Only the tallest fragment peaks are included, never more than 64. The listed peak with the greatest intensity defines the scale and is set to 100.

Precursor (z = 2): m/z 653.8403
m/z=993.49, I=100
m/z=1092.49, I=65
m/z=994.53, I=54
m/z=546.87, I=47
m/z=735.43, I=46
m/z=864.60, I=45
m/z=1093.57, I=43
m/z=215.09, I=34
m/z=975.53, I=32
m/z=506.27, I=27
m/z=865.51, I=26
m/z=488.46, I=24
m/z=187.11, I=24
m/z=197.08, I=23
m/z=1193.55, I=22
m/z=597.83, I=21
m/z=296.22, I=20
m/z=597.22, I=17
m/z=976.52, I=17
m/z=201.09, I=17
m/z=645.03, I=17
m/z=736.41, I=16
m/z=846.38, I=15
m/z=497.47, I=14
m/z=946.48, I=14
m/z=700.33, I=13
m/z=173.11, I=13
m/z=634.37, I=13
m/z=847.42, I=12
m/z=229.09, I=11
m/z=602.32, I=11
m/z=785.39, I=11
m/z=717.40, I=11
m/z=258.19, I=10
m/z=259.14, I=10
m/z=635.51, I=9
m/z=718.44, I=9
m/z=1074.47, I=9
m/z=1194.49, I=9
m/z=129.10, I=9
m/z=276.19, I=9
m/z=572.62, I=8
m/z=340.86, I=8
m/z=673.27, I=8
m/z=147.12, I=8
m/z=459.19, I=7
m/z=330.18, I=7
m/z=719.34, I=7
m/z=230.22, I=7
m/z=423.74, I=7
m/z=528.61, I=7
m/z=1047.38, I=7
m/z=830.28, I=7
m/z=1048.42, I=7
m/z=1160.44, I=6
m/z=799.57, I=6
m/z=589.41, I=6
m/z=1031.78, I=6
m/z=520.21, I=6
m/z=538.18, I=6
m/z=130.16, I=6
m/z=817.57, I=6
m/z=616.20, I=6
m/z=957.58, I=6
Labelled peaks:
y1 +K 147.12
y2 +E 276.19
y4 +TE 506.27
y5 +K 634.37
y6 +T 735.43
y7 +E 864.60
y8 +E 993.49
y8^2 497.47
y9 +V 1092.49
y9^2 546.87
y10 +T 1193.55
y10^2 597.22
b2 +LT 215.09
b6 673.27
b9 +KTE 1031.78
b10 +E 1160.44
y1-H2O 129.10
y2-H2O 258.19
y5-H2O 616.20
y6-H2O 717.40
y7-H2O 846.38
y7-H2O^2 423.74
y9-H2O 1074.47
b2-H2O 197.08
b3-H2O 296.22
a2 187.11
parent-H2O^2 645.03
y6 13C 736.41
y7 13C 865.51
y8 13C 994.53
y9 13C 1093.57
y10 13C 1194.49
Proposed sequence: LTVEETKTEEK
Certainty: 0.99
Stretches of unproven order: T8-E9

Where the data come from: The biological source of the sample is Arabidopsis thaliana. The study asks how CLE45 peptide signalling through the receptor kinase BAM3 regulates its downstream effector MAKR5 in Arabidopsis vascular development. MAKR5-GFP was immunoprecipitated from wild-type or bam3-2 backgrounds after mock or CLE45 treatment in three experiments (roots, seedlings, VISUAL-assay cotyledons). Interactors and MAKR5 phosphorylation were analysed by LC-MS/MS. Sample conditions: treatment: CLE45 peptide; material: roots; dose: 20 nM; time: 3 h treatment; extract: anti-GFP immunoprecipitate, gel lane 15-250 kDa. The proteins were cleaved with trypsin. Instrument | Orbitrap Fusion. The fragment scans are low resolution (about ±0.5 m/z).